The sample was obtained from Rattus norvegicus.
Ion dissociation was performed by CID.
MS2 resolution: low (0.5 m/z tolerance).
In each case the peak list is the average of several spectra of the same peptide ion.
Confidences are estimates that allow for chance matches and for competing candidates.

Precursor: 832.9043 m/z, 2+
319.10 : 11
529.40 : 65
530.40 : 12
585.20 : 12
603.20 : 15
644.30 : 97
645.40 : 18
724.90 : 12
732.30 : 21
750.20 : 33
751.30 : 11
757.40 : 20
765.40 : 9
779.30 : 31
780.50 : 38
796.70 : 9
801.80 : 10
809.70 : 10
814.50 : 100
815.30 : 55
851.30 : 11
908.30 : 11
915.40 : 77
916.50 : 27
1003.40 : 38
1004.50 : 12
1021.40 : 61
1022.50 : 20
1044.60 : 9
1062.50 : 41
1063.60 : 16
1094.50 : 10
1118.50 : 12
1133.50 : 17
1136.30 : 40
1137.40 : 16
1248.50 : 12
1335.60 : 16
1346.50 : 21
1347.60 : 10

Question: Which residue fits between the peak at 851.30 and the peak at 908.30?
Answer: The observed gap, 57.00, agrees with the residue mass of glycine (G), 57.02.

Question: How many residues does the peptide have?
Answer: It contains 16 residues.

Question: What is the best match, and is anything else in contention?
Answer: DTLSDAFTGLDPLGDK (99%)

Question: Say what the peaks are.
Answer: y3 = 319.10 | y5 = 529.40 | y5 iso1 = 530.40 | b6-H2O = 585.20 | b6 = 603.20 | y6 = 644.30 | y6 iso1 = 645.40 | y14^2+ = 724.90 | b7-H2O = 732.30 | b7 = 750.20 | b7 iso1 = 751.30 | y7 = 757.40 | y8 = 814.50 | b8 = 851.30 | b9 = 908.30 | y9 = 915.40 | y9 iso1 = 916.50 | b10-H2O = 1003.40 | b10-H2O iso1 = 1004.50 | b10 = 1021.40 | b10 iso1 = 1022.50 | y10 = 1062.50 | y10 iso1 = 1063.60 | b11-H2O = 1118.50 | y11 = 1133.50 | y12 = 1248.50 | y13 = 1335.60 | b13 = 1346.50 | b13 iso1 = 1347.60